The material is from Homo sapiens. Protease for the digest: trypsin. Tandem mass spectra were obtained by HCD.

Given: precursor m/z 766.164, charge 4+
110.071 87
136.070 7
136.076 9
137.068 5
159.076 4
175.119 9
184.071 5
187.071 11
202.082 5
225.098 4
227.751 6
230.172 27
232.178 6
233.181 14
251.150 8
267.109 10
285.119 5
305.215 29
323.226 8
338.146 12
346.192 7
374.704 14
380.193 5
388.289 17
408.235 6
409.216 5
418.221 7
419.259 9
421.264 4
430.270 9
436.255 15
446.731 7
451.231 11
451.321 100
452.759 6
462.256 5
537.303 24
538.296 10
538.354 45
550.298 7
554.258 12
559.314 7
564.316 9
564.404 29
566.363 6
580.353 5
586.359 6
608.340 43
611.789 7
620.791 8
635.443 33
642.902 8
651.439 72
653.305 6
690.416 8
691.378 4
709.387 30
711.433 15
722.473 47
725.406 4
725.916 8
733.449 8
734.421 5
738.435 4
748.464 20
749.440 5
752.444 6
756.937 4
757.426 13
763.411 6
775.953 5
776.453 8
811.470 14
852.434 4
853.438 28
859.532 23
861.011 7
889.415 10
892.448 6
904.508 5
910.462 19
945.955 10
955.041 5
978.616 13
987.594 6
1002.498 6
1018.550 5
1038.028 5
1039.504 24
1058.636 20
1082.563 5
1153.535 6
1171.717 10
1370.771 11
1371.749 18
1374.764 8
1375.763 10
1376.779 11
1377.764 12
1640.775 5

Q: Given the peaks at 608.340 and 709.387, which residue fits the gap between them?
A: Difference 101.047, in line with threonine (T) (residue mass 101.048).

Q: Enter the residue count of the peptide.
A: 24 residues.

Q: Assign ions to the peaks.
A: 451.321 y1, 564.404 y2, 635.443 y3, 722.473 y4, 859.532 y5, 430.270 y5^2+, 987.594 y6, 1058.636 y7, 1171.717 y8, 586.359 y8^2+, 642.902 y9^2+, 711.433 y10^2+, 775.953 y11^2+, 811.470 y12^2+, 861.011 y13^2+, 955.041 y15^2+, 436.255 b1, 537.303 b2, 608.340 b3, 709.387 b4, 853.438 b6, 910.462 b7, 1039.504 b8, 1640.775 b14, 889.415 b15^2+, 945.955 b16^2+, 1002.498 b17^2+, 1038.028 b18^2+, 421.264 y5-H2O^2+, 691.378 b4-H2O, 892.448 b7-H2O, 159.076 internal TG, 184.071 internal NS-H2O, 187.071 internal GE, 202.082 internal NS, 225.098 internal HS, 251.150 internal HL, 267.109 internal EH, 338.146 internal AEH, 380.193 internal EHL, 409.216 internal HSAI, 451.231 internal AEHL, 110.071 immonium H, 305.215 whole tag, 776.453 y11^2+ 13C

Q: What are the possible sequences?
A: [TMTpro]-MTATGSGENSTVAEHLIAQHSAIK[TMTpro]
Probability correct: 99%

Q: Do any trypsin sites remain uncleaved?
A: No site was missed.

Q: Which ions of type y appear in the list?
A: y1, y2, y3, y4, y5, y6, y7, y8, y9, y10, y11, y12, y13 and y15.

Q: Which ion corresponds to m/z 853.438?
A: What appears at m/z 853.438 is b6, namely the first 6 residues (MTATGS), charge 1+.